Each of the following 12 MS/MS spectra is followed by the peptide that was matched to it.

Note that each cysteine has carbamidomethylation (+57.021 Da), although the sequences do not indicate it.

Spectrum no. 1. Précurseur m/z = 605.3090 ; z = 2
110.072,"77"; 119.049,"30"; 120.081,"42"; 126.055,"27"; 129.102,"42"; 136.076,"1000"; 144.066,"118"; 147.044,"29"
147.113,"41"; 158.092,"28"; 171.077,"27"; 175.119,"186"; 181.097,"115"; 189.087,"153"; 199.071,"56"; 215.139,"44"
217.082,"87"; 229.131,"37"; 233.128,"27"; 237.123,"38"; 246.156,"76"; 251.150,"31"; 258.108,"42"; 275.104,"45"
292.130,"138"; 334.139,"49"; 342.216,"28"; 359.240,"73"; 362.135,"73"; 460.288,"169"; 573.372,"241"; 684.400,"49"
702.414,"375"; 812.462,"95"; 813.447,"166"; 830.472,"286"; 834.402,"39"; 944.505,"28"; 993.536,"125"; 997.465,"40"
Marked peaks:
175.119 → y1 +R
246.156 → y2 +A
359.240 → y3 +L
460.288 → y4 +T
573.372 → y5 +L
702.414 → y6 +E
830.472 → y7 +Q
993.536 → y8 +Y
217.082 → b2 +DT
158.092 → y1-NH3
229.131 → y2-NH3
342.216 → y3-NH3
684.400 → y6-H2O
812.462 → y7-H2O
813.447 → y7-NH3
199.071 → b2-H2O
362.135 → b3-H2O
189.087 → a2
215.139 → LT internal
258.108 → QE internal
292.130 → YQ internal
136.076 → Imm-Y
What it could be:
#1 DTYQELTLAR: confident
PTMs: none | Mass error: -0.2 ppm | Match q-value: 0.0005 | Observed mass: 1208.603 Da | Residues whose order the peaks leave open: D1-T2

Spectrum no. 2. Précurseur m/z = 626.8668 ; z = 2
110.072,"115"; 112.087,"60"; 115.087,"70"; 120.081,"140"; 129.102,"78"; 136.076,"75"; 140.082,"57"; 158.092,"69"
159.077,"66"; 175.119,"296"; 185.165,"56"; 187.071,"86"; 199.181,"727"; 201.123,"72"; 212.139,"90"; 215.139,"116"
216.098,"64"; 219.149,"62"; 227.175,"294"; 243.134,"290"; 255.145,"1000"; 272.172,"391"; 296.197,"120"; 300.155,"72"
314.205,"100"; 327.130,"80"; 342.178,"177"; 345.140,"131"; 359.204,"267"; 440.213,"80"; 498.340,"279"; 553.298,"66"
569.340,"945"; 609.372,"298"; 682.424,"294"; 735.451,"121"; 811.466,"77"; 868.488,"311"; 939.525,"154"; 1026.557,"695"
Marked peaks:
175.119 → y1 +R
359.204 → y3 +PS
569.340 → y5 +PI
682.424 → y6 +I
811.466 → y7 +E
868.488 → y8 +G
939.525 → y9 +A
1026.557 → y10 +S
227.175 → b2 +LL
314.205 → b3 +S
158.092 → y1-NH3
342.178 → y3-NH3
296.197 → b3-H2O
553.298 → b6-H2O
199.181 → a2
159.077 → SA internal
187.071 → GE internal
201.123 → LS internal
215.139 → EI-CO internal
216.098 → SAG internal
243.134 → EI internal
300.155 → GEI internal
345.140 → SAGE internal
112.087 → Imm-R-NH3
What it could be:
#1 LLSAGEIPIPSR: confident
PTMs: none | Mass error: +0.3 ppm | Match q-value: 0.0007 | Observed mass: 1251.719 Da | Residues whose order the peaks leave open: P8-I9, P10-S11

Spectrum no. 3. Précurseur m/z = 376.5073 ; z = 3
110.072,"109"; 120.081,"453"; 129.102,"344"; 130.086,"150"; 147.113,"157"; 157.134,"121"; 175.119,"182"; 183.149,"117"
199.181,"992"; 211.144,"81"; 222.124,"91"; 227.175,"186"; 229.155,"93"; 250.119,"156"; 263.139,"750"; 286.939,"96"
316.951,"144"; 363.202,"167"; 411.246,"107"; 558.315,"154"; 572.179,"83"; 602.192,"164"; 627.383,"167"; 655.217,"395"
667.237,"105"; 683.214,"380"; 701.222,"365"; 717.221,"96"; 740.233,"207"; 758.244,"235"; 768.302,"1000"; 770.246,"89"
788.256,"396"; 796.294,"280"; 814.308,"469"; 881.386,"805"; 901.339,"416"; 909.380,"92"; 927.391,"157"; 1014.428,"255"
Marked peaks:
175.119 → y1 +R
901.339 → y7
1014.428 → y8 +L
227.175 → b2 +LL
199.181 → a2
What it could be:
#1 LLMMMMDSR: probable
PTMs: none | Mass error: -0.6 ppm | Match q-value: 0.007 | Taxon: Spodoptera frugiperda | Observed mass: 1126.500 Da | Residues whose order the peaks leave open: M3-S8

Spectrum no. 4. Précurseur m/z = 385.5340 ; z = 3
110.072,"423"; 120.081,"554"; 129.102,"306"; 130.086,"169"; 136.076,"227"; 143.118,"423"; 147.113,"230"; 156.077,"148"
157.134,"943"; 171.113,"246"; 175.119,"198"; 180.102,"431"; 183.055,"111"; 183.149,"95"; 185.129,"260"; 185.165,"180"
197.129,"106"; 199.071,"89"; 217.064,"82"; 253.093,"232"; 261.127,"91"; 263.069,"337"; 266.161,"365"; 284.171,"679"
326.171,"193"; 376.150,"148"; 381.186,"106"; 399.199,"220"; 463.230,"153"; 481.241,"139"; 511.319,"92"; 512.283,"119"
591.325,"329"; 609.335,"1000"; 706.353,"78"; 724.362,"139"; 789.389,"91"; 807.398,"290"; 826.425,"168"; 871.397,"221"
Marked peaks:
147.113 → y1 +K
284.171 → y2 +H
399.199 → y3 +D
512.283 → y4 +L
609.335 → y5 +P
724.362 → y6 +D
871.397 → y7 +M[Oxidation]
171.113 → b2 +VA
129.102 → y1-H2O
130.086 → y1-NH3
266.161 → y2-H2O
381.186 → y3-H2O
591.325 → y5-H2O
706.353 → y6-H2O
807.398 → y7-CH4SO
143.118 → a2
157.134 → AI-CO internal
185.129 → AI internal
253.093 → DH internal
261.127 → IM[Oxidation] internal
263.069 → M[Oxidation]D internal
326.171 → DPL internal
376.150 → IM[Oxidation]D internal
463.230 → PLDH internal
110.072 → Imm-H
What it could be:
#1 VAIM[Oxidation]DPLDHK: confident
PTMs: oxidation on M4 | Mass error: +0.0 ppm | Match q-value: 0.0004 | Taxon: Spodoptera frugiperda | Observed mass: 1153.580 Da | Residues whose order the peaks leave open: V1-A2

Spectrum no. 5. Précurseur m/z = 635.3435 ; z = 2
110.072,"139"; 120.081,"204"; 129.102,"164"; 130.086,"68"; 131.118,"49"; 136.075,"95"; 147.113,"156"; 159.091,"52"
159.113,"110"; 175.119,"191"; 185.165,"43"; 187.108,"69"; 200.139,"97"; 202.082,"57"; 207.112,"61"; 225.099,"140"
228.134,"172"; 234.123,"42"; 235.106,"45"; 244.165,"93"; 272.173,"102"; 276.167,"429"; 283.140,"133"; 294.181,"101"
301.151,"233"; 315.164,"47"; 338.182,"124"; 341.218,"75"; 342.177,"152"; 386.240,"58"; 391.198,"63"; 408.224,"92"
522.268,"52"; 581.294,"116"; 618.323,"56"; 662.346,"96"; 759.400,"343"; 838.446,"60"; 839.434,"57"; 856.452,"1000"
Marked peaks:
175.119 → y1 +R
276.167 → y2 +T
391.198 → y3 +D
662.346 → y6 +GIT
759.400 → y7 +P
856.452 → y8 +P
187.108 → b2 +VS
301.151 → b3 +N
838.446 → y8-H2O
839.434 → y8-NH3
283.140 → b3-H2O
159.113 → a2
200.139 → NL-CO internal
202.082 → SN internal
228.134 → NL internal
315.164 → SNL internal
581.294 → PPGITD internal
What it could be:
#1 VSNLPPGITDTR: confident
PTMs: none | Mass error: -0.0 ppm | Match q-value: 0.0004 | Observed mass: 1268.672 Da | Residues whose order the peaks leave open: V1-S2, G7-T9

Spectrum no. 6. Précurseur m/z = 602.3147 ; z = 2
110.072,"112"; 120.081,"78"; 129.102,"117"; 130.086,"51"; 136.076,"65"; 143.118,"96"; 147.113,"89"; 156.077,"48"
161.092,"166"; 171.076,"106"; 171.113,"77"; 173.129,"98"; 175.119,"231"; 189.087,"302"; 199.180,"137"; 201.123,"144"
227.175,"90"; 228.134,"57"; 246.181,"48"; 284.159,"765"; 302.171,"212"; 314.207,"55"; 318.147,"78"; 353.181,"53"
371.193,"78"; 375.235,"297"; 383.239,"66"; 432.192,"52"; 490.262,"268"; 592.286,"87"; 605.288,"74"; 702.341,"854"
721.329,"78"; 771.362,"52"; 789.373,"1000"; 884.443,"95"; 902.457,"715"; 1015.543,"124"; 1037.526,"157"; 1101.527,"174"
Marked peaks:
175.119 → y1 +R
375.235 → y3 +SL
490.262 → y4 +D
605.288 → y5 +D
702.341 → y6 +P
789.373 → y7 +S
902.457 → y8 +L
1015.543 → y9 +I
189.087 → b2 +TS
302.171 → b3 +I
771.362 → y7-H2O
884.443 → y8-H2O
171.076 → b2-H2O
284.159 → b3-H2O
161.092 → a2
173.129 → SI-CO internal
199.180 → IL-CO internal
201.123 → SI internal
227.175 → IL internal
314.207 → SIL internal
What it could be:
#1 TSILSPDDSLR: confident
PTMs: none | Mass error: +0.5 ppm | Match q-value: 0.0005 | Observed mass: 1202.615 Da | Residues whose order the peaks leave open: T1-S2, S9-L10

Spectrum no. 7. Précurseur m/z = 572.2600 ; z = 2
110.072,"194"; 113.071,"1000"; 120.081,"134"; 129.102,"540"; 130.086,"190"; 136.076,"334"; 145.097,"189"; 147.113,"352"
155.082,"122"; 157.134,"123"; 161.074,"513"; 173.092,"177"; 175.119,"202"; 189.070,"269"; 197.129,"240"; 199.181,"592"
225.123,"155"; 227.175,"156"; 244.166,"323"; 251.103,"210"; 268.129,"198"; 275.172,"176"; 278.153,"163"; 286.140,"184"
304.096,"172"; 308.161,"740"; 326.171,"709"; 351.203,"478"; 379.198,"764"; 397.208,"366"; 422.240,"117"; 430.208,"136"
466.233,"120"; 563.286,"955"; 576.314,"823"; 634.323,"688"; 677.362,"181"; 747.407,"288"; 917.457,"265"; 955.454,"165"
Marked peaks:
147.113 → y1 +K
275.172 → y3 +GA
422.240 → y4 +F
576.314 → y6 +PG
677.362 → y7 +T
955.454 → y9 +DY
189.070 → b2 +GM
304.096 → b3 +D
129.102 → y1-H2O
130.086 → y1-NH3
161.074 → a2
430.208 → PGFGA internal
120.081 → Imm-F
136.076 → Imm-Y
What it could be:
#1 GMDYTPGFGAK: confident
PTMs: none | Mass error: -1.0 ppm | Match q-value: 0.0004 | Observed mass: 1142.505 Da | Residues whose order the peaks leave open: G1-M2, P6-G7, G9-A10

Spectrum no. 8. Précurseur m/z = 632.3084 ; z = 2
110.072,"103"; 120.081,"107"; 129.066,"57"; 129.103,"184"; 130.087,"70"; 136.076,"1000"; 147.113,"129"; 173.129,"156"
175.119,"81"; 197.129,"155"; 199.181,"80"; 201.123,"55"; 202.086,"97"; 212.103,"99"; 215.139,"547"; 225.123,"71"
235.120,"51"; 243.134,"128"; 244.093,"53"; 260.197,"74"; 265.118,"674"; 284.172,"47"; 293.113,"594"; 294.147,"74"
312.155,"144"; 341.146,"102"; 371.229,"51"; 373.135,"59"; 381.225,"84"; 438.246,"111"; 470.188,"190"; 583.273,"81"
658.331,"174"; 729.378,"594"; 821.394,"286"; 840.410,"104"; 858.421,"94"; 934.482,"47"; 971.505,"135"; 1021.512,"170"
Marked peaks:
147.113 → y1 +K
260.197 → y2 +L
729.378 → y6
858.421 → y7 +E
971.505 → y8 +I
293.113 → b2 +YE
129.103 → y1-H2O
130.087 → y1-NH3
371.229 → y3-H2O
840.410 → y7-H2O
265.118 → a2
212.103 → PN internal
215.139 → EI-CO internal
225.123 → EI-H2O internal
243.134 → EI internal
244.093 → NE internal
341.146 → EPN internal
373.135 → NEE internal
470.188 → EPNE internal
583.273 → PNEEL internal
136.076 → Imm-Y
What it could be:
#1 YEIEPNEELK: confident
PTMs: none | Mass error: -0.6 ppm | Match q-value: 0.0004 | Observed mass: 1262.602 Da | Residues whose order the peaks leave open: Y1-E2, P5-E8

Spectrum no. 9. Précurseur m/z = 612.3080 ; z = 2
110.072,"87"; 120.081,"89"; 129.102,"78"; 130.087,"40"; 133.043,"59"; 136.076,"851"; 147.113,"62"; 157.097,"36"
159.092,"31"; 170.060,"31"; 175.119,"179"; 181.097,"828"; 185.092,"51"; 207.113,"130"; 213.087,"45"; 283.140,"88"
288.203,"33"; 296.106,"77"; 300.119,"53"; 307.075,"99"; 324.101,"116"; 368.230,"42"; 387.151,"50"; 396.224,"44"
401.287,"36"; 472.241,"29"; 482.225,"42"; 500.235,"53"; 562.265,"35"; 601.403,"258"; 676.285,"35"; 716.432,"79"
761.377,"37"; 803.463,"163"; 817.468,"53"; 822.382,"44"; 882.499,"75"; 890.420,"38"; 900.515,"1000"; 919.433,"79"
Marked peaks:
175.119 → y1 +R
288.203 → y2 +L
401.287 → y3 +I
601.403 → y5 +SI
716.432 → y6 +D
803.463 → y7 +S
900.515 → y8 +P
324.101 → b2 +YC
882.499 → y8-H2O
296.106 → a2
157.097 → PS-CO internal
185.092 → PS internal
300.119 → PSD internal
387.151 → PSDS internal
500.235 → PSDSI internal
133.043 → Imm-C(cam)
136.076 → Imm-Y
What it could be:
#1 YCPSDSIILR: confident
PTMs: only the fixed ones | Mass error: -0.1 ppm | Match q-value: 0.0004 | Observed mass: 1222.601 Da | Residues whose order the peaks leave open: Y1-C2, S6-I7

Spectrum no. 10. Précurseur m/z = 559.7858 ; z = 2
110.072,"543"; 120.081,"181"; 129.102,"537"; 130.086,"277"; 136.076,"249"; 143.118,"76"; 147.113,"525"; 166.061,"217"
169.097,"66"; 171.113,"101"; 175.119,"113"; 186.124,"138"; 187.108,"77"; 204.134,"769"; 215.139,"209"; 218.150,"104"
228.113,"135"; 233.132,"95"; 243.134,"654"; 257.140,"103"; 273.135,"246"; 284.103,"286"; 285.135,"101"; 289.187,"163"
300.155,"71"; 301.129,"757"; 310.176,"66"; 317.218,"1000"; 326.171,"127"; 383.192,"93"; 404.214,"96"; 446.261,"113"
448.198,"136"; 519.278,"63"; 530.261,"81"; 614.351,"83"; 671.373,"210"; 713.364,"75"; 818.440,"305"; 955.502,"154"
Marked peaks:
147.113 → y1 +K
218.150 → y2 +A
289.187 → y3 +A
404.214 → y4 +D
614.351 → y6 +PL
671.373 → y7 +G
818.440 → y8 +F
955.502 → y9 +H
301.129 → b2 +YH
448.198 → b3 +F
129.102 → y1-H2O
130.086 → y1-NH3
273.135 → a2
257.140 → HF-CO internal
285.135 → HF internal
300.155 → LDA internal
326.171 → PLD internal
383.192 → GPLD internal
110.072 → Imm-H
120.081 → Imm-F
136.076 → Imm-Y
What it could be:
#1 YHFGPLDAAK: confident
PTMs: none | Mass error: +1.3 ppm | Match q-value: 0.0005 | Observed mass: 1117.557 Da | Residues whose order the peaks leave open: P5-L6

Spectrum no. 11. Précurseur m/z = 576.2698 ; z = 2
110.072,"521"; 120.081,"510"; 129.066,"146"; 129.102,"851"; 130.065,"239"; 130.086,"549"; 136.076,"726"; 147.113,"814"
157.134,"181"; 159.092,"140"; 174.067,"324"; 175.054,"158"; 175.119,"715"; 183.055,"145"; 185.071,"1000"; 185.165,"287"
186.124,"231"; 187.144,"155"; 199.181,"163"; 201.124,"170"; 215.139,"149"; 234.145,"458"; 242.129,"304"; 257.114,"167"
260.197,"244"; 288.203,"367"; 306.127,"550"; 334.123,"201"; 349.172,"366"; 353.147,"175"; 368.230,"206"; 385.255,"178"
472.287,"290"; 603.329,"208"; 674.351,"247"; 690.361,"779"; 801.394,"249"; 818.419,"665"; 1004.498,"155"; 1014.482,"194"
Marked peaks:
175.119 → y1 +R
288.203 → y2 +L
385.255 → y3 +P
472.287 → y4 +S
603.329 → y5 +M
690.361 → y6 +S
818.419 → y7 +Q
1004.498 → y8 +W
334.123 → b2 +M[Oxidation]W
368.230 → y3-NH3
801.394 → y7-NH3
306.127 → a2
159.092 → Imm-W
What it could be:
#1 M[Oxidation]WQSMSPLR: confident
PTMs: oxidation on M1 | Mass error: -1.1 ppm | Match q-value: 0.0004 | Observed mass: 1150.525 Da | Residues whose order the peaks leave open: none

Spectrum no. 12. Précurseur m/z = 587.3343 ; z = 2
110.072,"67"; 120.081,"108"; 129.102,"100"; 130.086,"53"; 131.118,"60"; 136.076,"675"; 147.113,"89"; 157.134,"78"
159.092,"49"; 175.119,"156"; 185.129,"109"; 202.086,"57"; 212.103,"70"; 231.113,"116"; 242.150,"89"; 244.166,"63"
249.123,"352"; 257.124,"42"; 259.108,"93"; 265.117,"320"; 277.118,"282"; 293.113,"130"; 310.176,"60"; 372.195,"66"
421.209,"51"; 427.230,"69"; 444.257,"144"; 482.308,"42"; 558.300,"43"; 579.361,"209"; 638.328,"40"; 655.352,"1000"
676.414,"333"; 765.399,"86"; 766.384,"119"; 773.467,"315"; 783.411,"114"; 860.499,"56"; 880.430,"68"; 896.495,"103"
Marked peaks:
175.119 → y1 +R
482.308 → y4 +PPL
579.361 → y5 +P
676.414 → y6 +P
773.467 → y7 +P
860.499 → y8 +S
185.129 → b2 +LA
157.134 → a2
What it could be:
#1 LAESPPPPPLR: confident
PTMs: none | Mass error: -1.1 ppm | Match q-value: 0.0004 | Observed mass: 1172.654 Da | Residues whose order the peaks leave open: L1-A2, P8-L10

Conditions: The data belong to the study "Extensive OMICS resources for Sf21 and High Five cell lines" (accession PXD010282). The study's record names Spodoptera frugiperda and Trichoplusia ni. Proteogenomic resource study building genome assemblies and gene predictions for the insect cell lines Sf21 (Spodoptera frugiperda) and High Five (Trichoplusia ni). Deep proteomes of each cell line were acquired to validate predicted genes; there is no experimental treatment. The protease here was trypsin. Charge deconvolution was applied to those fragments whose charge was readable.